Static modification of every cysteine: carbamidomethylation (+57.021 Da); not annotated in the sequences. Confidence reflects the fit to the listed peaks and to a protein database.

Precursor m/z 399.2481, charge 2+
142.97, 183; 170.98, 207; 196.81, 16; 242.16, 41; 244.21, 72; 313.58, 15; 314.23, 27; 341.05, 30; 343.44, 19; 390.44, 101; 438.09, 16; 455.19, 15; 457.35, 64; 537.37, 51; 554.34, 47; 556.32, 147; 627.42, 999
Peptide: GIAVNVPK
Assignment confidence: 99%
Mods: none | Bond coverage: 5 of 7 | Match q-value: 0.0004 | Observed mass: 796.482 Da
Ion assignments:
a2 142.97
b2 170.98
b3 242.16
y2 244.21
y6(2+) 314.23
p-H2O(2+) 390.44
b5 455.19
y4 457.35
b6-NH3 537.37
b6 554.34
y5 556.32
y6 627.42

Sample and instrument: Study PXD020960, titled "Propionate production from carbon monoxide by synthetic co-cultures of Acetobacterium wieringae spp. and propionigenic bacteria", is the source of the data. Species listed for the study: Acetobacterium wieringae and Anaerotignum neopropionicum DSM 3847. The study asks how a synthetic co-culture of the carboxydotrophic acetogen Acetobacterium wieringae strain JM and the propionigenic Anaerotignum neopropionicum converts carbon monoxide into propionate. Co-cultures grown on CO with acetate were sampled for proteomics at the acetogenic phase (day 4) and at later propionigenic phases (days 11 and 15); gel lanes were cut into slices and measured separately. Digestion was done with trypsin. These are CID spectra acquired on LTQ Orbitrap. Fragments were measured at unit resolution, so match them within 0.5 m/z.